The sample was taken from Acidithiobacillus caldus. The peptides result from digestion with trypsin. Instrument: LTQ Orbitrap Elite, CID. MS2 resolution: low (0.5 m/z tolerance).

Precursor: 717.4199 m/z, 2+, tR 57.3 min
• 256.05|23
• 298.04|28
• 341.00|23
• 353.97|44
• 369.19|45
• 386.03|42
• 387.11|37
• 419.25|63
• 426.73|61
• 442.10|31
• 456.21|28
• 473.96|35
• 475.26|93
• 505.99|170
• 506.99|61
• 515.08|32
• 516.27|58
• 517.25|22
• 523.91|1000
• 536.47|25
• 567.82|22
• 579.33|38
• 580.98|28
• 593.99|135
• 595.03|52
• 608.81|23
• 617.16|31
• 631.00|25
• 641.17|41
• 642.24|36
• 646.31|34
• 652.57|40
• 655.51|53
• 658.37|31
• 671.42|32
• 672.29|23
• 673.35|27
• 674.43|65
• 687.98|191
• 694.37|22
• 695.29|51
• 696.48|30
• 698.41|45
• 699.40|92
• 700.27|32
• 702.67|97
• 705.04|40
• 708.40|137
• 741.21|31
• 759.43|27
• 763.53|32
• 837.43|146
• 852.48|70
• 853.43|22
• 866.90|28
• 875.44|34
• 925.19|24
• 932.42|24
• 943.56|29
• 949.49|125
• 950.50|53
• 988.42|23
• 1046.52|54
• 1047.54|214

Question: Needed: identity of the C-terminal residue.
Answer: R (arginine).

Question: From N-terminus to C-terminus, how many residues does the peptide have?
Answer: It has 13 residues.

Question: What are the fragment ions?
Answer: 505.99 is y4, 837.43 is y7, 1047.54 is y9, 523.91 is y9(2+), 694.37 is b7, 256.05 is b3-H2O, 369.19 is b4-H2O, 579.33 is b6-H2O, 456.21 is a5, 708.40 is prec-H2O(2+), 506.99 is y4+i

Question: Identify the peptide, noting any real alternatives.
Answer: TATLPIPPHFALR 99%

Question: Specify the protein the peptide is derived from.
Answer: Delta-aminolevulinic acid dehydratase (BAE27_07205, A0A1E7YUD6), residues 2 to 14.

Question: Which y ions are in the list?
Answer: y4, y7 and y9.